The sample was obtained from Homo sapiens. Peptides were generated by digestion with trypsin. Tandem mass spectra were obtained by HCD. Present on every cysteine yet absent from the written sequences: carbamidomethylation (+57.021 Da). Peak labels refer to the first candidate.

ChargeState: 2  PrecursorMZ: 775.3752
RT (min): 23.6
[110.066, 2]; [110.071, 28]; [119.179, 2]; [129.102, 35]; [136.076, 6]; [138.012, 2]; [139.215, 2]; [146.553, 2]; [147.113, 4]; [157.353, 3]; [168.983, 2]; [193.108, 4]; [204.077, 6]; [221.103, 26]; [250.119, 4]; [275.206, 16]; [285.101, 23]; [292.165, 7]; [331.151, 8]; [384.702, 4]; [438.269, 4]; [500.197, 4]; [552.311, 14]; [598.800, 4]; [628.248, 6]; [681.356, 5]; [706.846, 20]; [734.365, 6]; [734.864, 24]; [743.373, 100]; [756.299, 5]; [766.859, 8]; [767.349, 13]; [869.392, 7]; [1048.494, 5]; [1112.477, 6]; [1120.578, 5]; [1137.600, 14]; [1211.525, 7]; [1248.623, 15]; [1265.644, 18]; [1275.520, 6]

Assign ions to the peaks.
{"147.113": "y1+ +K", "275.206": "y2+ +K", "438.269": "y3+ +Y", "552.311": "y4+ +N", "681.356": "y5+ +E", "1137.600": "y9+", "1265.644": "y10+ +Q", "706.846": "y11++ +M[+15.9949]", "285.101": "b2+ +HM[+15.9949]", "500.197": "b4+ +QS", "628.248": "b5+ +Q", "756.299": "b6+ +Q", "869.392": "b7+ +L", "1112.477": "b9+ +EN", "1275.520": "b10+ +Y", "129.102": "y1-H2O+", "1120.578": "y9-NH3+", "1248.623": "y10-NH3+", "221.103": "b2-CH4SO+", "743.373": "p-CH4SO++", "766.859": "p-NH3++", "292.165": "int(YK)", "110.071": "H immonium", "136.076": "Y immonium"}

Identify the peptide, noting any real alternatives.
HM[+15.9949]QSQQLENYKK [99%]

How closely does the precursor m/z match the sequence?
Theory gives m/z 775.3750; the error is then +0.2 ppm.